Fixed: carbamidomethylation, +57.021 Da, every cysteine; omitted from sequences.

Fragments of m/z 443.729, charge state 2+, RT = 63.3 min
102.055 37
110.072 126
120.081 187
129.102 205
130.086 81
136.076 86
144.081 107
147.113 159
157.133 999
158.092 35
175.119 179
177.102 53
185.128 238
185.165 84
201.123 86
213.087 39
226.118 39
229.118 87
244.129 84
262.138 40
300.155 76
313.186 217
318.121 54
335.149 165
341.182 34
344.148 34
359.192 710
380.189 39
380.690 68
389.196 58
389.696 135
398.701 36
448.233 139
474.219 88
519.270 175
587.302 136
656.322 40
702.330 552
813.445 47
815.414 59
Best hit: ALDIDPDK
Assignment confidence: possible, 45%
Other candidates: ALDIDDPK (unlikely, 30%)
Two adjacent residues could be the other way round.
Observed mass: 885.443 Da
Assignments, assuming the first: y1-H2O 129.102, y1-NH3 130.086, y1 147.113, a2 157.133, b2 185.128, LD-CO internal 201.123, DP internal 213.087, LD internal 229.118, y2-H2O 244.129, y2 262.138, b3 300.155, y3-H2O 341.182, y3 359.192, y4 474.219, y5 587.302, y6 702.330, y7 815.414

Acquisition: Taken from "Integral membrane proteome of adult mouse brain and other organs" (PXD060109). The sample derives from Mus musculus. Conditions of this sample: genotype: wild type; material: heart; extract: integral membrane fraction (carbonate-extracted); time: adult. Protease for the digest: trypsin.